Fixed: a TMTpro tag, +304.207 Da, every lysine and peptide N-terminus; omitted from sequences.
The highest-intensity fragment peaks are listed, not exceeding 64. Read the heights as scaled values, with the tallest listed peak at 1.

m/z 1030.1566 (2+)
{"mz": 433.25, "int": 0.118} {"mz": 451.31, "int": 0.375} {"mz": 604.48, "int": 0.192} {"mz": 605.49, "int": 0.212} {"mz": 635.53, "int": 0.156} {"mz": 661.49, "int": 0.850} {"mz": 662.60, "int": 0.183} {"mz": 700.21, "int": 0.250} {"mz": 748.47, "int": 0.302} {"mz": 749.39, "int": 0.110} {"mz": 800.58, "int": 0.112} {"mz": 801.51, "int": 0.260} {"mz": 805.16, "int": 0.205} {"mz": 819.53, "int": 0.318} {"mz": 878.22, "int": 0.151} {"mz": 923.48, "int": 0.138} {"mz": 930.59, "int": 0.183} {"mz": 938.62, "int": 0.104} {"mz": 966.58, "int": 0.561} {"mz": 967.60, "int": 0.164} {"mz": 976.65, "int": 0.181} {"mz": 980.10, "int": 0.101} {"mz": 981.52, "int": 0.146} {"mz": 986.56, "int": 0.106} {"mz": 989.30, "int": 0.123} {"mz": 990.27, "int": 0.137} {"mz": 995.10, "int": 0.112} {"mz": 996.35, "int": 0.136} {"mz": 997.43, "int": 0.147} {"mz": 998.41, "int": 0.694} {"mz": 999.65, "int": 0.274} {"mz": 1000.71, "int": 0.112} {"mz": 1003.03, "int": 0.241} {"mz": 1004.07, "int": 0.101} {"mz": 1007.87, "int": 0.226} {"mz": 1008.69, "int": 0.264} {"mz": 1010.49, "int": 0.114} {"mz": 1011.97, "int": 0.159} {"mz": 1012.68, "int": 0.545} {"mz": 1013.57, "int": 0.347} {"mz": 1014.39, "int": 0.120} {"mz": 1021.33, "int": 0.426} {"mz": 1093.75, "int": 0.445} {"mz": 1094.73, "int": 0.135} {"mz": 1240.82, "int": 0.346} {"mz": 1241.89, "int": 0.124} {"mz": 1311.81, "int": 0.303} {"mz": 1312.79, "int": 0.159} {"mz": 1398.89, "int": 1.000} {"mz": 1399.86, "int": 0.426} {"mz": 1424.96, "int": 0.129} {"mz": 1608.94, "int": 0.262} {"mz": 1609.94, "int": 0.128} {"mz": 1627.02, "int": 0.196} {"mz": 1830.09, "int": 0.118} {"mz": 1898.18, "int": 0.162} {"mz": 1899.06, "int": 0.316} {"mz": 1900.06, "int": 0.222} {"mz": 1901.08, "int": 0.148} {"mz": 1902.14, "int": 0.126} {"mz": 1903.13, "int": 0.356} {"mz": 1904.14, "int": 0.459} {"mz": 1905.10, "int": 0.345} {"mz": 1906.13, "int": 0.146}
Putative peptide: QTTLAFKPIK [near certain, 99%]
Mods: only the fixed ones
Theoretical neutral mass: 2058.3023 Da
Share of listed intensity explained: 48%
Bonds covered: 7 of 9
From protein: DNA topoisomerase 2-alpha (TOP2A, P11388)
Fragment annotation: 433.25 = b1+; 451.31 = y1+; 661.49 = y3+; 662.60 = y3+ M+1; 748.47 = b4+; 749.39 = b4+ M+1; 801.51 = b5-H2O+; 805.16 = b9++ or y9-H2O++; 819.53 = b5+; 966.58 = b6+; 967.60 = b6+ M+1; 1021.33 = p-H2O++; 1093.75 = y4+; 1094.73 = y4+ M+1; 1240.82 = y5+; 1241.89 = y5+ M+1; 1311.81 = y6+; 1312.79 = y6+ M+1; 1398.89 = b7+; 1399.86 = b7+ M+1; 1424.96 = y7+; 1608.94 = b9+; 1609.94 = b9+ M+1; 1627.02 = y9+

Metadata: The sample was obtained from Homo sapiens. HEK293T cells were subjected to Torin1 treatment or withdrawal of single amino acids, and newly synthesized proteins were labelled with azidohomoalanine, enriched on streptavidin and quantified by TMTpro 16plex. Recorded for this sample: strain: HEK293T; material: cultured cells; extract: AHA-labelled newly synthesized proteins, streptavidin enrichment. Protease for the digest: trypsin. Instrument used: Orbitrap Fusion Lumos. Fragmentation used: CID. Low-resolution MS/MS; allow 0.5 m/z on fragment masses.